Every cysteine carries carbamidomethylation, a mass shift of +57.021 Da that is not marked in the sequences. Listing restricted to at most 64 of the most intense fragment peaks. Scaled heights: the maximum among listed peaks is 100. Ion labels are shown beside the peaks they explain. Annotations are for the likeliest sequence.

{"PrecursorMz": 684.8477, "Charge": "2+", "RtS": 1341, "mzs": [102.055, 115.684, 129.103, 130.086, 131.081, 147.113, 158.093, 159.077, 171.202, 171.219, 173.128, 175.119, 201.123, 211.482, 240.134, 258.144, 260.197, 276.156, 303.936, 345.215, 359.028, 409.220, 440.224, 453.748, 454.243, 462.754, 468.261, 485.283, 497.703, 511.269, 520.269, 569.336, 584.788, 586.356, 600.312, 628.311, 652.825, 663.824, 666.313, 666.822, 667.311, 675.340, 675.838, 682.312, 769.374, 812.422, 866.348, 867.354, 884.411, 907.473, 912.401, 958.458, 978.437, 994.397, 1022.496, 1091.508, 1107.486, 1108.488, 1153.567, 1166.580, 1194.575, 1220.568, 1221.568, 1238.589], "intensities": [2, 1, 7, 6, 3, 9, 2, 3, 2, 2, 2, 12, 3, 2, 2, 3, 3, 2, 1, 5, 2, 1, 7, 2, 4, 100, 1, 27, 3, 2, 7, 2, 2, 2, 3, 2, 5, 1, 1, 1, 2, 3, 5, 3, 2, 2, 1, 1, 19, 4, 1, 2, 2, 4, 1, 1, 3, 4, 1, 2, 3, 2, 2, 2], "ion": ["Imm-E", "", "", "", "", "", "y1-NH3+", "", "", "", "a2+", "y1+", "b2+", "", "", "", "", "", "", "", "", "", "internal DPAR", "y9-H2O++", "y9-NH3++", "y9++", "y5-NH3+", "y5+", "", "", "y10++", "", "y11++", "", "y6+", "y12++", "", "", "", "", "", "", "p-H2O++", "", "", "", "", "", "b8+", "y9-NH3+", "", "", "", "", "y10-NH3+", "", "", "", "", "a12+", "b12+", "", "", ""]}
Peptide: ISEDPARDGPGVR (high)
Calculated mass: 1367.6793 Da; Mass error: +1.1 ppm; Bonds covered: 7 of 12; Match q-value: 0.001; Protein's organism: Mus musculus; Stretches of unproven order: P5-R7, G9-V12
Probable co-eluting peptide: GRLQTESGEFSR (2+, m/z 683.84): y3+ 409.220, y6+ 682.312, y8+ 912.401, b9+ 958.458

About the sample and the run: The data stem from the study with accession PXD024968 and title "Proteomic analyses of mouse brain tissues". Taxonomy: Mus musculus. Cleaved with trypsin. Spectra were acquired by HCD fragmentation; the instrument was Q Exactive HF.